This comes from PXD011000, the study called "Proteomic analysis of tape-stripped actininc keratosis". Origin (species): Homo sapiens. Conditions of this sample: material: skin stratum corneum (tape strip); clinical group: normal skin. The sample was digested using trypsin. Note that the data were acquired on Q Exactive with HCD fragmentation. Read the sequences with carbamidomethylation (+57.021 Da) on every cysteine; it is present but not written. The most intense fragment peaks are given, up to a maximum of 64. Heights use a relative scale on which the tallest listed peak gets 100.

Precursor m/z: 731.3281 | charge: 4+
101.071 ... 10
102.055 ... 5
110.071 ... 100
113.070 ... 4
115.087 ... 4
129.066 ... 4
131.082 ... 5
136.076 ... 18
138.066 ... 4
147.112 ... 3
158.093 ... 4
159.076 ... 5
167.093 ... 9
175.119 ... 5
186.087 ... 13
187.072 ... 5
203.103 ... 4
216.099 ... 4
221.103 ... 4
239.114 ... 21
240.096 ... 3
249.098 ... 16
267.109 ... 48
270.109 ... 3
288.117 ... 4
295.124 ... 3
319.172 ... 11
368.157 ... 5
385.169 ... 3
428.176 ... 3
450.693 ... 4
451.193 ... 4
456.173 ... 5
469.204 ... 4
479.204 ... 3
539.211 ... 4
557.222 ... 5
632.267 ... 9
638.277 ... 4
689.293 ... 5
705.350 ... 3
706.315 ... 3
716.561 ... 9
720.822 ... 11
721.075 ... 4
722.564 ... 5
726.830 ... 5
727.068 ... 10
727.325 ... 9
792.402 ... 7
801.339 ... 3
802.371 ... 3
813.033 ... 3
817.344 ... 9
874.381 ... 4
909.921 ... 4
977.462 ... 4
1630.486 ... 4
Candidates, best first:
- HETTYGQTGEATGHGHSGHGQSTQ[Deamidated]RGSR | 0.65
- HETTYGQTGEATGHGHSGHGQ[Deamidated]STQRGSR | 0.15
- none of these | 0.20
The doubt is over which residue is modified.
Source protein: Filaggrin-2 (FLG2, Q5D862) | Location: 1388-1415 | Measured neutral mass: 2921.283 Da
Fragment assignments (first sequence): 110.07: immonium H, 267.11: b2, 239.11: a2, 136.08: immonium Y, 249.10: b2-18, 186.09: int(GQ), 319.17: y3, 101.07: immonium Q, 727.07: parent-17^4, 817.34: b7, 632.27: b5, 727.33: parent-17^4 isotope, 792.40: y7, 102.06: immonium E, 159.08: int(TG), 368.16: b3, 175.12: y1, 131.08: int(TG-28), 726.83: y14^2, 689.29: b6, 187.07: int(GE), 451.19: b4-18, 469.20: b4, 203.10: int(TT), 977.46: y9, 450.69: b8-18^2, 288.12: int(TGE), 909.92: y18^2, 158.09: y1-17, 216.10: int(QS), 270.11: int(TGE-18), 479.20: b9-18^2